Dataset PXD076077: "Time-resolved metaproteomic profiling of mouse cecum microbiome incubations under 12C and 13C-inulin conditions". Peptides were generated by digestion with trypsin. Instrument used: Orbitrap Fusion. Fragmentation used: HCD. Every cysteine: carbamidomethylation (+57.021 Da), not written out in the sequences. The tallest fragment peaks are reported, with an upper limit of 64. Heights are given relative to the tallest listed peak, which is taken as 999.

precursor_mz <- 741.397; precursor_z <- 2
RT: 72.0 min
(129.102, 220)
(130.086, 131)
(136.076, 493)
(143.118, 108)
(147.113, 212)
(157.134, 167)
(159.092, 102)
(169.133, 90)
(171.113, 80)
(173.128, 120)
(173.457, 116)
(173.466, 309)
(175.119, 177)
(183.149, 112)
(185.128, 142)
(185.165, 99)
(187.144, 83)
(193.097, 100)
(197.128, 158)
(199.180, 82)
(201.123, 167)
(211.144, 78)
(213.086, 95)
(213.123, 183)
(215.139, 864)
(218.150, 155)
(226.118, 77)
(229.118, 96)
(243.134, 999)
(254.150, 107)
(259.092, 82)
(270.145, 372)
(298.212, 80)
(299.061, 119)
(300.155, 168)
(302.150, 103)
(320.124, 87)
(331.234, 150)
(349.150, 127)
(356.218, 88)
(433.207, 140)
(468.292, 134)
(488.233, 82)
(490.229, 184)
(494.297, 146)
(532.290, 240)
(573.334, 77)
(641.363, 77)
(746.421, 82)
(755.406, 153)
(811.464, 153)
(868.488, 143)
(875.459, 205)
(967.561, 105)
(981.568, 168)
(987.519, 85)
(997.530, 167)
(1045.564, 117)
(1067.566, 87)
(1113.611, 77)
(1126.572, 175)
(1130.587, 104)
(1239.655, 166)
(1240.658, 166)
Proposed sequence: IELEEINFYLAK
Assignment confidence: high
Other candidates: none close
Monoisotopic mass: 1480.7813 Da
Bond coverage: 10 of 11
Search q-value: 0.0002
Order not shown by the fragments: I1-E2
Annotated peaks: 147.113 is y1, 218.150 is y2, 331.234 is y3, 494.297 is y4, 641.363 is y5, 755.406 is y6, 868.488 is y7, 997.530 is y8, 1126.572 is y9, 1239.655 is y10, 243.134 is b2, 356.218 is b3, 129.102 is y1-18, 130.086 is y1-17, 201.123 is y2-17, 215.139 is a2, 157.134 is int LA-28, 185.128 is int LA, 259.092 is int EE, 136.076 is immonium Y, 1240.658 is y10 isotope